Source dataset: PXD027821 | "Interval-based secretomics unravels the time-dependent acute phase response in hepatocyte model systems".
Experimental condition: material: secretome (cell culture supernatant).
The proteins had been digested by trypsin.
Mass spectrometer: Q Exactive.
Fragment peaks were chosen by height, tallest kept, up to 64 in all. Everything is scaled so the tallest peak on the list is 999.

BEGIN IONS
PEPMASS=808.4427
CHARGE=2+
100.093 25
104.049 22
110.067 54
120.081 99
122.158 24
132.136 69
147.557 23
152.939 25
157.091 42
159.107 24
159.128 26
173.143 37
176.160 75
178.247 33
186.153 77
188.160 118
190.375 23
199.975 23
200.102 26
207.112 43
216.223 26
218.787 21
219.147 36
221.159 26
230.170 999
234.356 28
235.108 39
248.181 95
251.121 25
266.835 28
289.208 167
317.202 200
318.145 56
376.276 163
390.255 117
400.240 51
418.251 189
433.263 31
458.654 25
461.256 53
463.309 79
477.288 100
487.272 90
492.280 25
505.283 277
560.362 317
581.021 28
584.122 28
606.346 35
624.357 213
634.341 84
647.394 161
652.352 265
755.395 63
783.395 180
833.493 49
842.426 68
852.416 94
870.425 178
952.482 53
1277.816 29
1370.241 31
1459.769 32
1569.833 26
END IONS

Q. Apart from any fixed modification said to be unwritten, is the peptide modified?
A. Yes. To report: a TMT 6/10/11-plex tag on the N-terminus and a TMT 6/10/11-plex tag on K11.

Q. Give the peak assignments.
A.
376.276 y1
463.309 y2
560.362 y3
647.394 y4
833.493 y6
317.202 b1
418.251 b2
505.283 b3
652.352 b4
783.395 b5
870.425 b6
400.240 b2-H2O
487.272 b3-H2O
634.341 b4-H2O
852.416 b6-H2O
289.208 a1
390.255 a2
477.288 a3
624.357 a4
755.395 a5
842.426 a6
207.112 internal SF-CO
235.108 internal SF
120.081 immonium F
230.170 tag ion

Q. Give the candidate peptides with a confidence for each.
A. [TMT6plex]-STSFMSVSPSK[TMT6plex]
Est. probability: 0.99
Alternatives: -

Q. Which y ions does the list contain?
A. y1, y2, y3, y4 and y6.

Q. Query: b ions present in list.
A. b1, b2, b3, b4, b5 and b6.